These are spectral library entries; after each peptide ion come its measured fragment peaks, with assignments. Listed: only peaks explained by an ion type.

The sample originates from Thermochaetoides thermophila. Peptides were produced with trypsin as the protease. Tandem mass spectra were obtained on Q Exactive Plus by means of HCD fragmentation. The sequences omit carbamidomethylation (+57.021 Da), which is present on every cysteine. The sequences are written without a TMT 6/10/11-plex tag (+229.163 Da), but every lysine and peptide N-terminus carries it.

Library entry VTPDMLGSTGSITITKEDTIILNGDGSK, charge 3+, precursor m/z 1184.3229
213.086 6 internal PD
230.169 89 whole tag
301.242 31 a1
329.237 60 b1
376.275 18 y1
402.291 8 a2
430.284 68 b2
463.307 8 y2
520.328 100 y3
635.355 9 y4
642.364 57 b4
692.378 30 y5
773.406 25 b5
806.418 40 y6
886.491 24 b6
919.502 33 y7
924.531 9 y13 2+
943.512 11 b7
975.051 8 y14 2+
975.552 16 y14 2+ 13C
1030.548 7 b8
1031.084 7 b16 2+
1031.590 15 y15 2+
1032.585 35 y8
1082.120 13 y16 2+
1095.602 11 b17 2+
1096.103 17 b17 2+ 13C
1131.599 8 b9
1144.606 6 b18-NH3 2+
1145.662 9 y9
1146.669 10 y9 13C
1153.122 27 b18 2+
1178.654 26 precursor-NH3 3+
1178.981 72 precursor-NH3 3+ 13C
1203.643 11 b19 2+
1204.141 20 b19 2+ 13C
1246.713 29 y10
1260.175 6 b20 2+
1316.730 8 b21 2+
1317.228 21 b21 2+ 13C
1361.757 9 y11
1389.768 6 y23 2+
1446.799 6 y24-NH3 2+
1489.778 8 b13
1490.786 9 y12
Estimated confidence: 0.99

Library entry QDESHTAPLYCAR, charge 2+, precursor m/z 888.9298
112.086 8 R-NH3 immonium
158.091 8 y1-NH3
175.118 32 y1
211.144 8 internal PL
230.169 51 whole tag
232.074 7 internal CA
246.155 7 y2
324.099 7 internal YC
330.232 24 a1
358.227 33 b1
374.206 8 internal PLY
389.160 10 y3-NH3
406.185 16 y3
464.221 10 b6 2+
473.254 75 b2
490.734 7 b7-H2O 2+
491.234 8 b7-H2O 2+ 13C
499.735 7 b7 2+
548.265 12 b8 2+
569.250 14 y4
574.300 14 a3
595.805 7 b9-H2O 2+
602.298 47 b3
604.810 16 b9 2+
661.337 9 a4
686.338 7 b10 2+
686.843 10 b10 2+ 13C
689.326 34 b4
762.356 17 y6-NH3
766.352 7 b11 2+
779.384 66 y6
798.388 27 a5
826.386 49 b5
850.420 51 y7
879.924 78 precursor-H2O 2+
880.420 100 precursor-NH3 2+
899.443 9 a6
909.427 14 b6-H2O
927.437 45 b6
951.470 49 y8
970.479 8 a7
980.461 19 b7-H2O
998.471 57 b7
1088.533 34 y9
1095.518 6 b8
1175.559 48 y10
1208.614 10 b9
1304.600 72 y11
1402.605 9 y12-NH3
1419.631 35 y12
Estimated confidence: 0.99

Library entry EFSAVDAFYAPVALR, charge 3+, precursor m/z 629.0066
120.080 76 F immonium
136.075 53 Y immonium
169.096 3 internal AP
169.133 7 internal PV-CO
171.112 3 internal AV
175.118 16 y1
187.070 3 internal DA
197.127 4 internal PV
215.102 16 internal VD
268.165 12 internal APV
271.174 2 y2-NH3
278.183 25 y5 2+
283.143 8 internal FY-CO
286.138 6 internal AVD
311.138 4 internal FY
334.139 3 internal DAF
342.212 6 y3-NH3
359.211 10 b1
359.239 10 y3
458.306 8 y4
506.279 7 b2
538.334 9 y5-NH3
555.360 100 y5
575.300 9 b3-H2O
593.311 27 b3
626.398 69 y6
636.355 9 a4
646.334 7 b4-H2O
664.348 100 b4
763.417 20 b5
789.461 89 y7
878.444 97 b6
936.527 30 y8
949.480 88 b7
1007.564 12 y9
1068.551 6 a8
1096.548 30 b8
1122.591 14 y10
Estimated confidence: 0.99

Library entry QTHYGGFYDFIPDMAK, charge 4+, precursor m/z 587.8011
104.053 2 M immonium
110.071 1 H immonium
120.080 16 F immonium
136.075 5 Y immonium
185.092 6 internal PD-CO
213.087 15 internal PD
230.170 5 whole tag
262.118 1 internal GGF
278.113 1 internal YGG
279.097 1 internal YD
298.670 4 b3 2+
344.126 3 internal PDM
376.275 16 y1
380.203 2 b4 2+
386.713 1 y5-H2O 2+
395.719 14 y5 2+
408.712 4 b5 2+
425.182 1 internal YGGF
426.164 1 internal FYD
437.223 12 b6 2+
447.312 20 y2
459.276 2 b2
510.757 16 b7 2+
568.340 1 a3
578.352 22 y3
592.289 7 b8 2+
596.334 11 b3
640.795 2 b9-H2O 2+
649.803 100 b9 2+
693.379 21 y4
723.337 12 b10 2+
731.400 1 a4
759.396 7 b4
772.423 1 y5-H2O
790.432 36 y5
816.413 2 b5
873.438 3 b6
1002.497 1 b7-H2O
1020.506 3 b7
1298.600 3 b9
Estimated confidence: 0.99

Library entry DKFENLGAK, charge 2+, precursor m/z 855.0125
230.169 73 whole tag
345.195 15 b1
376.274 41 y1
447.310 12 y2
504.333 32 y3
546.808 3 b5 2+
617.416 16 y4
631.861 5 b7 2+
634.375 3 internal KFE
667.378 4 b8 2+
674.406 2 y8-NH3 2+
674.462 3 a2
682.917 100 y8 2+
702.455 17 b2
714.435 4 y5-NH3
731.461 26 y5
821.525 9 a3
846.006 29 precursor-H2O 2+
846.503 52 precursor-NH3 2+
849.522 14 b3
860.501 21 y6
950.570 3 a4
978.565 25 b4
989.557 3 y7-H2O
1007.568 16 y7
1064.611 4 a5
1092.605 34 b5
1205.688 25 b6
1262.708 20 b7
1305.745 7 a8
1333.749 21 b8
1364.823 15 y8
Estimated confidence: 0.99